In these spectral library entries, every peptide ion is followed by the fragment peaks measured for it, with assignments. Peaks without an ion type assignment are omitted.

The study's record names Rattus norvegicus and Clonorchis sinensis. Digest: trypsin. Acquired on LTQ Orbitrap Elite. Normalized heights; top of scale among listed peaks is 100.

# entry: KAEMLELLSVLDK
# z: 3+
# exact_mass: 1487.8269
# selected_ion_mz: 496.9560
peak_mz	norm. int.	ion
102.056	35.9	Imm-E
104.053	16.7	Imm-M
129.103	56.1	y1-H2O
130.087	28.0	y1-NH3
147.114	45.9	y1
159.114	60.6	internal SV-CO
169.098	6.8	internal SV-H2O
183.114	13.5	b2-NH3
187.109	38.6	internal SV
200.140	19.7	b2
201.088	11.3	internal AE
201.124	28.7	internal LS
215.139	15.6	internal LE-CO
229.119	12.4	internal LD
243.135	13.5	internal LE
244.132	13.4	y2-H2O
261.092	13.8	internal EM
262.142	100.0	y2
282.183	25.7	internal LSV-H2O
300.194	13.1	internal LSV
311.173	19.5	b3-H2O
312.156	8.9	b3-NH3
329.184	24.2	b3
332.127	17.3	internal AEM
374.176	10.7	internal EML
375.226	68.8	y3
460.225	34.8	b4
474.294	27.4	y4
508.281	6.7	b9++
545.312	12.9	a5
561.328	54.1	y5
573.308	31.7	b5
674.412	20.5	y6
702.356	33.0	b6
815.434	9.9	b7
ID confidence: 99%

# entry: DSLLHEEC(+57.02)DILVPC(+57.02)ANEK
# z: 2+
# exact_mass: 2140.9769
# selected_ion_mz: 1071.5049
peak_mz	norm. int.	ion
110.072	64.6	Imm-H
129.103	15.9	y1-H2O
130.087	9.9	y1-NH3
147.113	15.0	y1
203.068	13.2	b2
230.097	25.9	internal PC(+57.02)-CO
239.115	9.9	internal HE-CO
249.100	9.1	internal HE-H2O
251.152	14.5	internal LH
258.092	65.8	internal PC(+57.02)
258.146	26.6	y2-H2O
267.110	35.6	internal HE
276.065	9.3	internal C(+57.02)D
276.157	18.8	y2
298.141	44.6	b3-H2O
316.152	34.5	b3
329.129	37.5	internal PC(+57.02)A
346.120	15.6	internal C(+57.02)AN
373.175	14.0	y3-NH3
378.142	11.4	internal HEE-H2O
380.192	11.0	internal LHE
389.149	9.1	internal C(+57.02)DI
390.203	25.8	y3
396.154	12.4	internal HEE
405.109	8.2	internal EC(+57.02)D
429.238	9.1	b4
443.174	27.1	internal PC(+57.02)AN
461.237	28.4	y4
534.151	9.3	internal EEC(+57.02)D
538.300	22.4	a5
566.297	40.2	b5
572.215	23.2	internal PC(+57.02)ANE
621.270	23.2	y5
695.340	38.9	b6
700.310	10.1	y6-H2O
701.294	16.9	y6-NH3
718.323	100.0	y6
817.388	11.1	y7
824.381	21.2	b7
1099.442	62.1	b9
1184.528	11.5	a10
1212.524	26.6	b10
1325.609	12.4	b11
ID confidence: 99%